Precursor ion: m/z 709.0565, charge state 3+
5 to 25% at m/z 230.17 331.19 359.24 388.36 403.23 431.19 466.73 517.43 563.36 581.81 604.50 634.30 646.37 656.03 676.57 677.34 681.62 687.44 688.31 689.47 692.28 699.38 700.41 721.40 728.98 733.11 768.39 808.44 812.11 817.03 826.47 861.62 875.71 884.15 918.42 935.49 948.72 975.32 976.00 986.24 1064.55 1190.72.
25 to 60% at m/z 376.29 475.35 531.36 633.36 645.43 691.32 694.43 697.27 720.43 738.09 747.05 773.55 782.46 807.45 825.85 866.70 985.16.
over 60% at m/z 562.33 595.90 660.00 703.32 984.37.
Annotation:
m/z 331.19: a1
m/z 376.29: y1
m/z 466.73: b4^2
m/z 475.35: y2
m/z 531.36: b5^2
m/z 562.33: y3
m/z 563.36: y3 iso1
m/z 595.90: b6^2
m/z 633.36: y4
m/z 634.30: y4 iso1
m/z 660.00: b7^2
m/z 694.43: b8-18^2
m/z 699.38: b2-17
m/z 720.43: y5
m/z 721.40: y5 iso1
m/z 738.09: b9-18^2
m/z 747.05: b9^2
m/z 773.55: b10-18^2
m/z 782.46: b10^2
m/z 807.45: y6
m/z 808.44: y6 iso1
m/z 817.03: b11-18^2
m/z 825.85: b11^2
m/z 875.71: b12^2
m/z 884.15: y12^2
m/z 918.42: y7-17
m/z 935.49: y7
m/z 1064.55: y8
m/z 1190.72: b6
Peptide: (+229.16)-EK(+229.16)SEEEQSSASVK(+229.16)
Confidence: 99%
Precursor mass error: -2.0 ppm; Intensity explained: 54%; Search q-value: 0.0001; Neutral mass: 2124.148 Da; Order taken from the database: K2-E4

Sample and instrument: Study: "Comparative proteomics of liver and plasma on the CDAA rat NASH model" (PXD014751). The biological material was derived from Rattus norvegicus. The sample: strain: Han Wistar (RjHan:WI); time: 12 weeks on diet; diet: CDAA and CSAA animals mixed in one TMT plex. Peptides were produced with trypsin as the protease. The spectra come from Orbitrap Fusion Lumos, and fragmentation was by CID. Fragment tolerance: 0.5 m/z.